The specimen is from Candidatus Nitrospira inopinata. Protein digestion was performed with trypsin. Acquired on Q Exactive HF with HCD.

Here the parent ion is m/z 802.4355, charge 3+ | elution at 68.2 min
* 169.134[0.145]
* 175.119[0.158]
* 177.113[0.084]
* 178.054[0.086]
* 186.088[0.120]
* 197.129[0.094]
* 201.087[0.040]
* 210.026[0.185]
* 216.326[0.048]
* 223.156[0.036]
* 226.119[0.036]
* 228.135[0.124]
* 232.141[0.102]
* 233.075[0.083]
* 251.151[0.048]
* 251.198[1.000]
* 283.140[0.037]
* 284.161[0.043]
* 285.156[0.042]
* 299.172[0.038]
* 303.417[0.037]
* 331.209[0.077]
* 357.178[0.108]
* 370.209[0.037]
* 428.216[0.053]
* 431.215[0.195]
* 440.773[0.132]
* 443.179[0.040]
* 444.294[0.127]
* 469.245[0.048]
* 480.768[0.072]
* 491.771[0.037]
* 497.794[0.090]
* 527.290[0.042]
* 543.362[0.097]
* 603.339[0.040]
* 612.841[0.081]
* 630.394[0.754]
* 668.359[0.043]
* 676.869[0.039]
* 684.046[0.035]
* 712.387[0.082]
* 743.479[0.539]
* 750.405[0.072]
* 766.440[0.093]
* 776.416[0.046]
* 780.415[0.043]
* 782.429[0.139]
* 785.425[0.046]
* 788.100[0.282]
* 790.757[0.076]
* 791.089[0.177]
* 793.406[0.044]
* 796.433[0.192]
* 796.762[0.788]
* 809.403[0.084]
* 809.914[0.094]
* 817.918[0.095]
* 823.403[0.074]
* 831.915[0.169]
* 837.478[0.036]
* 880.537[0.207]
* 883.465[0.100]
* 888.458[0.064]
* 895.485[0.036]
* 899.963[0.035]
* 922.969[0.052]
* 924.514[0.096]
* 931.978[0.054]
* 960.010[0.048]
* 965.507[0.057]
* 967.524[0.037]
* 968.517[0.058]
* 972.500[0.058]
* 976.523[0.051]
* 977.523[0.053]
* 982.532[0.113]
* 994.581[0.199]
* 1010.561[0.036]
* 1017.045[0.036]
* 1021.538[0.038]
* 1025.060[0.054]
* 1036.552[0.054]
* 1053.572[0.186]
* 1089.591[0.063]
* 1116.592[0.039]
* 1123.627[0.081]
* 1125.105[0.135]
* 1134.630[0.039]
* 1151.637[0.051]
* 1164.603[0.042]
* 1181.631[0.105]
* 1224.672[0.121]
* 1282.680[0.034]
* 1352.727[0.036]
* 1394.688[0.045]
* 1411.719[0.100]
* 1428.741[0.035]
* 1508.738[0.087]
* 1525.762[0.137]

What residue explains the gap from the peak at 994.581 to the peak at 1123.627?
A residue mass of 129.043, that of glutamate (E), matches the observed gap of 129.046.

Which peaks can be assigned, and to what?
175.12	y1
201.09	internal AE
223.16	internal HL-28
228.14	b2
232.14	y2
251.15	internal HL
299.17	internal QVA
331.21	y3
357.18	b3
440.77	y8^2+
444.29	y4
491.77	b8^2+
497.79	y9^2+
527.29	b9^2+
543.36	y5
612.84	y11^2+
630.39	y6
668.36	y12-17^2+
676.87	y12^2+
712.39	y13^2+
743.48	y7
750.41	y20^3+
796.43	p-18^3+
796.76	p-17^3+
823.40	b14-17^2+
831.92	b14^2+
880.54	y8
883.47	b7
888.46	b15^2+
895.49	y16-17^2+
922.97	b16-18^2+
931.98	b16^2+
960.01	y17-17^2+
965.51	b8-17
968.52	y17^2+
972.50	b17-18^2+
982.53	b8
994.58	y9
1025.06	y18^2+
1036.55	b9-17
1053.57	b9
1089.59	y19^2+
1116.59	y20-17^2+
1123.63	y10
1125.11	y20^2+
1164.60	b10-17
1181.63	b10
1224.67	y11
1282.68	b11
1352.73	y12
1394.69	b12-17
1411.72	b12
1508.74	b13-17
1525.76	b13

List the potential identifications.
1. [+43.0058]-IAELERQVAQTENHLSVLVGR - 85%